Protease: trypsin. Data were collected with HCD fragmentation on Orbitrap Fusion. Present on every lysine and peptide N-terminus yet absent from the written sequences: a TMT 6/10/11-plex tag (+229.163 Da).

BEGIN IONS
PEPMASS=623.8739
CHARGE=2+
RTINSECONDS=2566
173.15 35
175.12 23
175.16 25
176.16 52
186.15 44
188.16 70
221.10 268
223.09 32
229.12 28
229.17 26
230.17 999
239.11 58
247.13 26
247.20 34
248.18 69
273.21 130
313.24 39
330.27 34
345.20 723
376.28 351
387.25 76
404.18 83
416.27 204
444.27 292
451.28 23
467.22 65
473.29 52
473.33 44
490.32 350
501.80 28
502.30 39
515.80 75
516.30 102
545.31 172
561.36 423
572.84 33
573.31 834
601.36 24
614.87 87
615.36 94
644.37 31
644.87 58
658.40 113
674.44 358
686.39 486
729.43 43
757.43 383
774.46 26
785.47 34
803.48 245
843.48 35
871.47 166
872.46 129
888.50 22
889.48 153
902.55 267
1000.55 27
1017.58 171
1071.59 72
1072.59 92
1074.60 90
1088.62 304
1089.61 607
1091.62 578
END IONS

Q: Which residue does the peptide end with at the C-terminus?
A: Lysine (K)

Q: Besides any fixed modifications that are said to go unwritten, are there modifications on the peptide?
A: No reportable modification.

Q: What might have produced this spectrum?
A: DVELANK
Confidence in the match: very high
Alternative assignments: none

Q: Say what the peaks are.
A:
| m/z | ion |
|---|---|
| 229.12 | int VE |
| 230.17 | tag ion |
| 345.20 | b1 |
| 376.28 | y1 |
| 416.27 | a2 |
| 444.27 | b2 |
| 473.29 | y2-NH3 |
| 490.32 | y2 |
| 545.31 | a3 |
| 561.36 | y3 |
| 573.31 | b3 |
| 614.87 | precursor-H2O++ |
| 615.36 | precursor-NH3++ |
| 658.40 | a4 |
| 674.44 | y4 |
| 686.39 | b4 |
| 729.43 | a5 |
| 757.43 | b5 |
| 785.47 | y5-H2O |
| 803.48 | y5 |
| 843.48 | a6 |
| 871.47 | b6 |
| 902.55 | y6 |

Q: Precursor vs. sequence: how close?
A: The calculated value is m/z 623.8740, and the resulting error is -0.2 ppm.

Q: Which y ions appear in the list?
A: y1, y2, y3, y4, y5 and y6.

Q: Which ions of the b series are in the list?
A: b1, b2, b3, b4, b5 and b6.

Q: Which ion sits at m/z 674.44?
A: The peak at m/z 674.44 is the ion y4, which here means the last 4 residues (LANK), charge 1+.